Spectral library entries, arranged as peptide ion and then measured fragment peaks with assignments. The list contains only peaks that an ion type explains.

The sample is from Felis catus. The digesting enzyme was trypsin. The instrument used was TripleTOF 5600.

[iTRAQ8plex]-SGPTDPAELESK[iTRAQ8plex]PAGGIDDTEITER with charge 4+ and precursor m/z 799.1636
- 141.102[175] int PA-CO
- 169.099[166] int PA
- 175.120[239] y1
- 298.138[307] int PAE
- 392.244[181] b1
- 449.270[181] b2
- 629.352[140] b4-H2O
- 744.371[136] b5-H2O
- 748.387[256] y6
- 762.400[999] b5
- 863.406[170] y7
- 930.482[149] b7
- 978.429[196] y8
- 1059.521[256] b8
- 1059.547[290] y17-NH3^2+
- 1205.586[182] y11
- 1276.600[128] y12
- 1373.654[833] y13
- 2135.135[149] y17
Confidence: 99%

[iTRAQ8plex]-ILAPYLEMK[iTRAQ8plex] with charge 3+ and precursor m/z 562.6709
- 136.078[246] immonium Y
- 305.212[254] intact tag
- 390.301[123] a1
- 418.292[999] b1
- 451.320[743] y1
- 531.380[354] b2
- 582.356[175] y2
- 602.412[291] b3
Confidence: 99%